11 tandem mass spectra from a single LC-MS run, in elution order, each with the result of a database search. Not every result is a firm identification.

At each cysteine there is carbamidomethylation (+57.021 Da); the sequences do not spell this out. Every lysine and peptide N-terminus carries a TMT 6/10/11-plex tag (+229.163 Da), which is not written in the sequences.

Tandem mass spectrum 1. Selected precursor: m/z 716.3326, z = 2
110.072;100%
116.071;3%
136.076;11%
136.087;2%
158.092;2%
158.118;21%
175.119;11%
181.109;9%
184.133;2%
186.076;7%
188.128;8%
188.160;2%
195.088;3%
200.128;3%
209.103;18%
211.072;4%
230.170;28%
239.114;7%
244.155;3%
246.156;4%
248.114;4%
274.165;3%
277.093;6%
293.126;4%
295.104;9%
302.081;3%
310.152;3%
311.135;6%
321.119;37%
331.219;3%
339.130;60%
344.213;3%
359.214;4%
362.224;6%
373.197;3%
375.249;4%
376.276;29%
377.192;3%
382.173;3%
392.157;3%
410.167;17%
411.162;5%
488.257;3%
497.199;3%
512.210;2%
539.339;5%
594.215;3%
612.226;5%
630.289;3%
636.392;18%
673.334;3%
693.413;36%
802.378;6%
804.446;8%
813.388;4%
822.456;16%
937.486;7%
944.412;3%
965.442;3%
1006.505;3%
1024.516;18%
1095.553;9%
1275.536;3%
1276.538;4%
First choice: EEGQEYYER
Confidence in the match: 75%
Peaks accounted for:
  136.08 imm Y
  158.09 y(1)-NH3
  175.12 y(1)
  230.17 whole tag
  331.22 a(1)
  359.21 b(1)
  488.26 b(2)
  630.29 y(4)
  673.33 b(4)
  802.38 b(5)
  944.41 y(7)
  965.44 b(6)

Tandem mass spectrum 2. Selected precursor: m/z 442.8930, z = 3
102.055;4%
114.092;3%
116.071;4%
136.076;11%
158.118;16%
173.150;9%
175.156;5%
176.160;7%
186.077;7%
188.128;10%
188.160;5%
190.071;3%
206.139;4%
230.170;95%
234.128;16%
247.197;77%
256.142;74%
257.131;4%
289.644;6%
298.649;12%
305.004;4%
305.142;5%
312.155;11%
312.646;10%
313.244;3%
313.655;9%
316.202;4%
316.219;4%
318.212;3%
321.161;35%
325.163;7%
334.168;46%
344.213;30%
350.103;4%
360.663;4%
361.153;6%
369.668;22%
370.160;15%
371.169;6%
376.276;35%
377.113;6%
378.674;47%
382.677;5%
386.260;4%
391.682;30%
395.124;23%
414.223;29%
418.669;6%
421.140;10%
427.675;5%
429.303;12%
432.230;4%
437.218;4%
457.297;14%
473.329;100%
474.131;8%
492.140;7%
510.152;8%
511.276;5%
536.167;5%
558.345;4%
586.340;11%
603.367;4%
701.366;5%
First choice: no peptide assigned

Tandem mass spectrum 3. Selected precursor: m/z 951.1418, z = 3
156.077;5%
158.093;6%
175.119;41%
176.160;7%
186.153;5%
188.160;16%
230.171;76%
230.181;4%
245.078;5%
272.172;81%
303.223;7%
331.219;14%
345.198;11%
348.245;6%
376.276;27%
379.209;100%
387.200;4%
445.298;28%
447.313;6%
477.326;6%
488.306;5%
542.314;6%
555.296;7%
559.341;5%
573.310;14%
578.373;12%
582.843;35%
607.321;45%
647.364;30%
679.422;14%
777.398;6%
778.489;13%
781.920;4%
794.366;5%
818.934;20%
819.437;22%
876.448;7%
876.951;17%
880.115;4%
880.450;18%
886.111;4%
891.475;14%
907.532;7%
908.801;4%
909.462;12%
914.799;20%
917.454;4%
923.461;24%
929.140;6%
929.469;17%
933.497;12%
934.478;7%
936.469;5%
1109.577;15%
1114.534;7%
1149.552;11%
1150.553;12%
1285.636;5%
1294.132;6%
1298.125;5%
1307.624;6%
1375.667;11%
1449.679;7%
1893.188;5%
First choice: TRAM[+15.9949]NYDDEVDETREVTTTK selected as M+3
Confidence in the match: 99%
Molecular formula: C112[13C]8H196N30[15N]2O45S
Theoretical neutral mass: 2847.3962 Da
Intensity explained: 32%
Bonds covered: 12 of 19
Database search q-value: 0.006
Protein: Titin (Ttn, A2ASS6)
Peaks accounted for:
  230.17 whole tag
  303.22 a(1)
  331.22 b(1)
  376.28 y(1)
  387.20 internal ETR
  477.33 y(2)
  578.37 y(3)
  582.84 y(8)++
  647.36 y(9)++
  679.42 y(4)
  778.49 y(5)
  818.93 y(12)++
  819.44 b(5)
  876.45 y(13)++
  876.95 y(13)++ 13C
  907.53 y(6)

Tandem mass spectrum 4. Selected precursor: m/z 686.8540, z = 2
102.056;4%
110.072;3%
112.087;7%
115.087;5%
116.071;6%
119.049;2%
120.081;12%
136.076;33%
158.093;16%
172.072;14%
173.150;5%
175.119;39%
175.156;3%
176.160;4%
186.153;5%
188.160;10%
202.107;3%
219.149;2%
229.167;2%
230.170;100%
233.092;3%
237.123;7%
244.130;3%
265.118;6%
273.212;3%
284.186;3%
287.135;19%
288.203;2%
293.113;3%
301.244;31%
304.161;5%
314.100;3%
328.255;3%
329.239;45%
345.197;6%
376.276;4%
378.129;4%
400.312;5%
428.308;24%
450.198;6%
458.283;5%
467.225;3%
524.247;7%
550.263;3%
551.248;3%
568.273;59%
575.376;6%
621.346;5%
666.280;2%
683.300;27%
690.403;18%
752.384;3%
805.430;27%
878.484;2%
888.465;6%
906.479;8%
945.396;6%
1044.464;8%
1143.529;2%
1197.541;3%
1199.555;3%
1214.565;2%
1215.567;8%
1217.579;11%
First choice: no confident match

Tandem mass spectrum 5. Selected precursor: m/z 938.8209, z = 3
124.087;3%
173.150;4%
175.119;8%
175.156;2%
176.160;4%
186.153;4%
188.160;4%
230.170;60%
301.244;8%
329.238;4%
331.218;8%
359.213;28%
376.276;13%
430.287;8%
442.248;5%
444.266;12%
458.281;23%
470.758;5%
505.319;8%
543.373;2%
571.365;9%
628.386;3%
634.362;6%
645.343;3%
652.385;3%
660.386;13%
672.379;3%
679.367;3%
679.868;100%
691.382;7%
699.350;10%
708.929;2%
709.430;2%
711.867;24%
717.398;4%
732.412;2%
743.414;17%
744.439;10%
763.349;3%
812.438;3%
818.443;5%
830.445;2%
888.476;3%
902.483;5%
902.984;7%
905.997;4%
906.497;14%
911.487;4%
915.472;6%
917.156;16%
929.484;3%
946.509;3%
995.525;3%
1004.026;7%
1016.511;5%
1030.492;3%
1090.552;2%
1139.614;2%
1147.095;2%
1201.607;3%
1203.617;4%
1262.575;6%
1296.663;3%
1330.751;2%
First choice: EVLGDSGEMDALKQTM[+15.9949]EEK selected as M+1
Confidence in the match: 95%
Molecular formula: C110[13C]12H204N25[15N]3O42S2
Theoretical neutral mass: 2812.4443 Da
Intensity explained: 44%
Bonds covered: 12 of 18
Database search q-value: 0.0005
Protein: Sodium channel protein type 4 subunit alpha (Scn4a, Q9ER60)
Peaks accounted for:
  230.17 whole tag
  331.22 a(1)
  359.21 b(1)
  376.28 y(1)
  430.29 a(2)
  458.28 b(2)
  505.32 y(2)
  543.37 a(3)
  571.37 b(3)
  628.39 b(4)
  634.36 y(3)
  717.40 y(4)-CH4SO
  732.41 y(8)-NH3++
  743.41 b(5)
  812.44 b(6)-H2O
  818.44 y(5)-CH4SO
  830.45 b(6)
  902.48 b(13)++
  902.98 b(13)++ 13C
  917.16 precursor-CH4SO+++
  946.51 y(6)-CH4SO
  1016.51 b(8)
  1090.55 b(16)++
  1262.58 b(10)

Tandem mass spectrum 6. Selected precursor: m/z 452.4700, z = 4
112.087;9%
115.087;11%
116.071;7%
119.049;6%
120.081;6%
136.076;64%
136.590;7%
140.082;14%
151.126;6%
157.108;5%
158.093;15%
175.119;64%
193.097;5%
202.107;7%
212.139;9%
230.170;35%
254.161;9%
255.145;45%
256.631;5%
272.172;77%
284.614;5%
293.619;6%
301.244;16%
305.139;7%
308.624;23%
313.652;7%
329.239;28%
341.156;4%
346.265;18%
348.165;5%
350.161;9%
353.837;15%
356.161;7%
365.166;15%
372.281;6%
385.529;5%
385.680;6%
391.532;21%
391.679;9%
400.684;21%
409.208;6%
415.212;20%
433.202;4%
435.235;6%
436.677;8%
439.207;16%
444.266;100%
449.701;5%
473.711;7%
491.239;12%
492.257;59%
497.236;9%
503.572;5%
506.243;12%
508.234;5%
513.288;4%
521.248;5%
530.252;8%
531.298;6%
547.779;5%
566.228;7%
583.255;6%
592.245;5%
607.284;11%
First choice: VDSSNGFLIDGYPR plus a calcium ion in place of two protons (+37.947 Da), site not determined
Confidence in the match: 90%
Protein: Adenylate kinase isoenzyme 1 (Ak1, Q9R0Y5)
Peaks accounted for:
  112.09 imm R-NH3
  120.08 imm F
  136.08 imm Y
  136.59 y(2)++
  157.11 y(1)-H2O
  158.09 y(1)-NH3
  175.12 y(1)
  230.17 whole tag
  254.16 y(2)-H2O
  255.15 y(2)-NH3
  272.17 y(2)
  301.24 a(1)
  329.24 b(1)
  435.24 y(3)
  444.27 b(2)
  492.26 y(4)
  513.29 b(3)-H2O
  531.30 b(3)

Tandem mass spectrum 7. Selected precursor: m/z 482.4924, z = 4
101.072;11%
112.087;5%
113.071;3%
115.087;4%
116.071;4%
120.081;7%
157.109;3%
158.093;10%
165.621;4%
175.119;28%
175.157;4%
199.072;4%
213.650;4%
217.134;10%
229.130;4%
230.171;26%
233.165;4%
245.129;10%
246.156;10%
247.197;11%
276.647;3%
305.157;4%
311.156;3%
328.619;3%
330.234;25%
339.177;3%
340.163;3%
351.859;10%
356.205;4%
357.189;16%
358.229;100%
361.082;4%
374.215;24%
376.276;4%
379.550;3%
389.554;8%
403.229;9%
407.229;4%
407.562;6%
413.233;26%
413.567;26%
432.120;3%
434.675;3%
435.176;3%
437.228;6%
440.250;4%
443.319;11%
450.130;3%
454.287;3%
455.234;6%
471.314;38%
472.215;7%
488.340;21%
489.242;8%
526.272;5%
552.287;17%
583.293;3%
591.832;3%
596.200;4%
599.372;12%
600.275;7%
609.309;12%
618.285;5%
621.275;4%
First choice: QLQSPFILDEDQAR, carrying a calcium ion in place of two protons (+37.947 Da) at an undetermined site
Confidence in the match: 90%
Protein: UDP-N-acetylhexosamine pyrophosphorylase-like protein 1 (Uap1l1, Q3TW96)
Peaks accounted for:
  101.07 imm Q
  112.09 imm R-NH3
  120.08 imm F
  157.11 y(1)-H2O
  158.09 y(1)-NH3
  175.12 y(1)
  217.13 internal PF-CO
  229.13 y(2)-NH3
  230.17 whole tag
  245.13 internal PF
  246.16 y(2)
  330.23 a(1)
  356.21 y(3)-H2O
  357.19 y(3)-NH3
  358.23 b(1)
  374.22 y(3)
  443.32 a(2)
  454.29 b(2)-NH3
  471.31 b(2)
  472.22 y(4)-NH3
  489.24 y(4)
  599.37 b(3)
  600.28 y(5)-H2O
  618.29 y(5)
  621.28 y(10)++

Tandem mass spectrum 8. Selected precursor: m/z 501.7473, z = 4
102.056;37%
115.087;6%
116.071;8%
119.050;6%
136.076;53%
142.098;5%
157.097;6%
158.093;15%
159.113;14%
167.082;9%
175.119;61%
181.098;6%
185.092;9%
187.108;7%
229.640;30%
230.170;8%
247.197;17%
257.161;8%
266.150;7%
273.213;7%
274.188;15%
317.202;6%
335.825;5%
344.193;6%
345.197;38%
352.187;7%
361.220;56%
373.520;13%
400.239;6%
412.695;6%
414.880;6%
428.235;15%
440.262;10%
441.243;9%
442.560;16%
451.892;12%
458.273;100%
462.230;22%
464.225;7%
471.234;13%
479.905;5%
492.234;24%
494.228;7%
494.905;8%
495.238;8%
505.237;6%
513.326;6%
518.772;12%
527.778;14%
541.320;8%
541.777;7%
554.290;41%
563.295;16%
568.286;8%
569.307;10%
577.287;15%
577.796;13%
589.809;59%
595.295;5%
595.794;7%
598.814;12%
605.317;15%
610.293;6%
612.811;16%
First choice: DM[+15.9949]LYQVLAAEEPSVR plus a calcium ion in place of two protons (+37.947 Da), site not determined
Confidence in the match: 90%
Protein: Sepiapterin reductase (Spr, Q64105)
Peaks accounted for:
  102.06 imm E
  136.08 imm Y
  157.10 internal PS-CO
  158.09 y(1)-NH3
  159.11 internal SV-CO
  167.08 internal PS-H2O
  175.12 y(1)
  185.09 internal PS
  187.11 internal SV
  229.64 y(4)++
  230.17 whole tag
  257.16 y(2)-NH3
  274.19 y(2)
  317.20 a(1)
  344.19 y(3)-NH3
  345.20 b(1)
  361.22 y(3)
  428.24 b(2)-CH4SO
  440.26 y(4)-H2O
  441.24 y(4)-NH3
  458.27 y(4)
  492.23 b(2)
  505.24 y(9)++
  541.32 b(3)-CH4SO
  569.31 y(5)-H2O
  605.32 b(3)

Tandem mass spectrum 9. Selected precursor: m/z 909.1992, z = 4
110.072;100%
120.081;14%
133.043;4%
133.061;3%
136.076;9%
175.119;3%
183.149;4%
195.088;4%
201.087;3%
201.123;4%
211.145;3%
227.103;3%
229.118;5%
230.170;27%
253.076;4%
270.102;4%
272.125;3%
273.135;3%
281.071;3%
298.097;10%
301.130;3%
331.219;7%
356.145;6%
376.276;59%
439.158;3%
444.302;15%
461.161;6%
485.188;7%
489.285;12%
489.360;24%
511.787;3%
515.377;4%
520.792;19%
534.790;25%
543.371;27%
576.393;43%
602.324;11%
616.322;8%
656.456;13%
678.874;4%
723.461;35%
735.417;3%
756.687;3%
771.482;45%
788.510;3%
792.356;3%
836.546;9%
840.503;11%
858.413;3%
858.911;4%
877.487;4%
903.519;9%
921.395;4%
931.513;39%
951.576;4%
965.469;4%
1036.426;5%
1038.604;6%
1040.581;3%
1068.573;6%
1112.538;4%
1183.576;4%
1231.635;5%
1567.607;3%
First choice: TLVLDCHYPEDE[+14.0157]IGHEDEAESDIFSIK
Confidence in the match: 35%
Not ruled out: TLVLDCHYPE[+14.0157]DEIGHEDEAESDIFSIK, 35%; TLVLDCHYPED[+14.0157]EIGHEDEAESDIFSIK, 5%
Same sequence; the site is what is uncertain.
Peaks accounted for, assuming the first:
  110.07 imm H
  120.08 imm F
  133.04 imm C(cam)
  136.08 imm Y
  195.09 internal GH
  201.09 internal EA
  201.12 internal SI
  227.10 internal PE
  229.12 internal LD
  230.17 whole tag
  270.10 internal CH-CO
  273.14 internal HY-CO
  298.10 internal CH
  301.13 internal HY
  331.22 b(1)
  376.28 y(1)
  439.16 internal GHED
  444.30 b(2)
  461.16 internal CHY
  485.19 internal PEDE[+14.0157]
  489.36 y(2)
  515.38 a(3)
  534.79 b(7)++
  543.37 b(3)
  576.39 y(3)
  616.32 b(8)++
  656.46 b(4)
  723.46 y(4)
  771.48 b(5)
  836.55 y(5)
  858.41 b(12)++
  858.91 b(12)++ 13C
  903.52 a(6)
  931.51 b(6)
  951.58 y(6)
  1038.60 y(7)
  1040.58 a(7)
  1068.57 b(7)
  1231.64 b(8)

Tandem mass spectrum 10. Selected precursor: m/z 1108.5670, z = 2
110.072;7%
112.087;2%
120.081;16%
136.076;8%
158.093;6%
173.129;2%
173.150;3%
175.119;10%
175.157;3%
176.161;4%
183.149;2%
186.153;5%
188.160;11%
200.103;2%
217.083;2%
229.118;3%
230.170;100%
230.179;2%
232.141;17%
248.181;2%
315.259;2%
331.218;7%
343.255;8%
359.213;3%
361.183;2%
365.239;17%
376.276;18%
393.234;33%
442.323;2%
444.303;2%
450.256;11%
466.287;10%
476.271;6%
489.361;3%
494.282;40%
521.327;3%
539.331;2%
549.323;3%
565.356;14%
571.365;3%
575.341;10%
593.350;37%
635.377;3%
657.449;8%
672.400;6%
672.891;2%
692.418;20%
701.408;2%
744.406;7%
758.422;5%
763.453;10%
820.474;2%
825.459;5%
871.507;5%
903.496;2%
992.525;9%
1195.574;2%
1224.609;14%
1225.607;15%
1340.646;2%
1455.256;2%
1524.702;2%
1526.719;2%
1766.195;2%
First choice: YTVVAGGN[+0.9840]MSTANLFVEGR
Confidence in the match: 98%
Molecular formula: C94[13C]4H155N24[15N]O31S
Theoretical neutral mass: 2215.1146 Da
Intensity explained: 70%
Bonds covered: 10 of 18
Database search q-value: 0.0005
Protein: Titin (Ttn, A2ASS6)
Peaks accounted for:
  112.09 imm R-NH3
  120.08 imm F
  136.08 imm Y
  158.09 y(1)-NH3
  175.12 y(1)
  229.12 internal VE
  230.17 whole tag
  232.14 y(2)
  361.18 y(3)
  365.24 a(1)
  393.23 b(1)
  466.29 a(2)
  476.27 b(2)-H2O
  494.28 b(2)
  565.36 a(3)
  575.34 b(3)-H2O
  593.35 b(3)
  692.42 b(4)
  763.45 b(5)
  820.47 b(6)
  992.53 b(8)
  1224.61 y(11)
  1225.61 y(11) 13C
  1524.70 y(15)

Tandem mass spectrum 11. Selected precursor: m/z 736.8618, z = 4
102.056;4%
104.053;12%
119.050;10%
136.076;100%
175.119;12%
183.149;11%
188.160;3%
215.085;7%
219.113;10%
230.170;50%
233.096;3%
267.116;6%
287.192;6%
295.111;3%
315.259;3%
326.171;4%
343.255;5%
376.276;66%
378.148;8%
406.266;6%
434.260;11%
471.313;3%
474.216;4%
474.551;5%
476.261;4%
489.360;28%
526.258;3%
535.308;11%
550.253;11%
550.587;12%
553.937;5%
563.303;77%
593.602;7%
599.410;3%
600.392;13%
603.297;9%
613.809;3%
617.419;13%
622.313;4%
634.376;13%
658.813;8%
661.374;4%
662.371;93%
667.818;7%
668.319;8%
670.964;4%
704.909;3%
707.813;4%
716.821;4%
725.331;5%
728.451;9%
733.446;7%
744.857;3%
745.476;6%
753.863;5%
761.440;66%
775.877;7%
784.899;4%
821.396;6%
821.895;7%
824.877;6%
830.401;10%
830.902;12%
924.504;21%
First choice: GFEVVYMTEPIDEYCVQQLK and a calcium ion in place of two protons (+37.947 Da), position not fixed by the fragments
Confidence in the match: 90%
Protein: Heat shock protein HSP 90-beta (Hsp90ab1, P11499)
Peaks accounted for:
  102.06 imm E
  104.05 imm M
  136.08 imm Y
  215.09 internal MT-H2O
  230.17 whole tag
  233.10 internal MT
  267.12 internal YM-CO
  287.19 b(1)
  295.11 internal YM
  326.17 internal PID
  376.28 y(1)
  406.27 a(2)
  434.26 b(2)
  489.36 y(2)
  535.31 a(3)
  563.30 b(3)
  599.41 y(3)-H2O
  600.39 y(3)-NH3
  617.42 y(3)
  634.38 a(4)
  658.81 y(8)-H2O++
  662.37 b(4)
  667.82 y(8)++
  668.32 y(8)++ 13C
  716.82 y(9)-NH3++
  725.33 y(9)++
  728.45 y(4)-NH3
  733.45 a(5)
  745.48 y(4)
  761.44 b(5)
  821.40 y(11)-H2O++
  821.90 y(11)-NH3++
  830.40 y(11)++
  830.90 y(11)++ 13C
  924.50 b(6)

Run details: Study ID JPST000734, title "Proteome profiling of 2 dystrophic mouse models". Sample species: Mus musculus. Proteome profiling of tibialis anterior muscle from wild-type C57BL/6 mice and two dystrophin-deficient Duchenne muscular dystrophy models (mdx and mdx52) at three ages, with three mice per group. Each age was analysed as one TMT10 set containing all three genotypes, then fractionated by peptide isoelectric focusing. Recorded for this sample: strain: C57BL/6 background; material: tibialis anterior muscle; health: mixed: healthy and Duchenne muscular dystrophy models; multiplexed genotypes: wild type, mdx, mdx52 (3 mice each); fraction: IEF fraction 21. Protease: trypsin. Peptides were fragmented with HCD and the spectra were recorded on Q Exactive.